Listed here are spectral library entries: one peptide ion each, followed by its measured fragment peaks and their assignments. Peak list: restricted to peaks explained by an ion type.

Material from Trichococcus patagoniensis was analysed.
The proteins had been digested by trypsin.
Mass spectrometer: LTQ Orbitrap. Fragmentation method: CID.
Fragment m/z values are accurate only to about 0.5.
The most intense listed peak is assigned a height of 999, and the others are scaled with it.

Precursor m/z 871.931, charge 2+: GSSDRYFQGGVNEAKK
503.14 122 b5
666.21 108 b6
698.97 821 y12^2
725.77 95 b14-H2O^2
734.84 209 b14^2
798.72 297 b15^2
800.13 123 y14^2
802.39 182 y8
813.17 307 b7
863.01 882 parent-H2O^2
941.35 540 b8
942.53 125 b8 iso1
998.20 180 b9
1055.38 182 b10
1077.34 131 y10
1126.31 135 a11
1154.30 695 b11
1155.45 92 b11 iso1
1268.37 230 b12
1269.52 102 b12 iso1
1397.36 339 b13
1440.64 76 a14
1450.45 99 b14-H2O
1451.33 121 b14-NH3
1468.45 999 b14
1469.53 330 b14 iso1
1596.56 309 b15
1597.71 90 b15 iso1
Probability correct: 0.99

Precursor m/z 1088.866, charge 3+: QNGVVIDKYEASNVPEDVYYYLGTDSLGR
648.28 129 y6
705.29 321 y7
750.59 219 b14-H2O^2
759.20 389 b14^2
818.22 122 y8
874.43 999 y15^2
920.96 130 b17-H2O^2
924.24 92 y16^2
980.89 161 y17^2
1024.44 91 y18^2
1060.03 101 y19^2
1060.82 287 b19^2
1142.40 171 b20^2
1144.33 260 y10
1280.27 372 b22^2
1307.71 379 y11
1309.07 156 b23^2
1433.49 179 y25^2
1451.56 104 b26-H2O^2
1508.39 156 b27-H2O^2
1511.58 204 y27^2
1517.17 530 b27^2
1747.77 920 y15
Probability correct: 0.99

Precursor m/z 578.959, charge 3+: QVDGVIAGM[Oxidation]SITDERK
303.33 33 y2
481.19 75 b5-H2O
498.36 35 y8^2
526.80 117 y9^2
547.24 27 y4
562.43 395 y10^2
595.01 55 b12^2
618.86 999 y11^2
665.30 52 b7-H2O
666.19 28 b7-H2O iso1
696.92 150 y13^2
754.25 296 y14^2
761.57 146 y6
762.51 33 y6 iso1
Probability correct: 0.99

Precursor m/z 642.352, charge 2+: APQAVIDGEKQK
275.04 70 y2
279.17 86 b3-H2O
297.14 145 b3
367.99 285 b4
402.96 78 y3
439.20 134 a5
467.07 410 b5
558.20 123 y10^2
580.28 225 b6
589.27 665 y5
590.33 72 y5 iso1
606.90 634 y11^2
633.54 652 parent-H2O^2
695.05 457 b7
704.32 395 y6
799.37 114 y7-H2O
817.35 999 y7
818.39 162 y7 iso1
916.40 509 y8
917.40 108 y8 iso1
987.37 587 y9
1009.36 75 b10
1115.41 155 y10
1137.52 216 b11
Probability correct: 0.99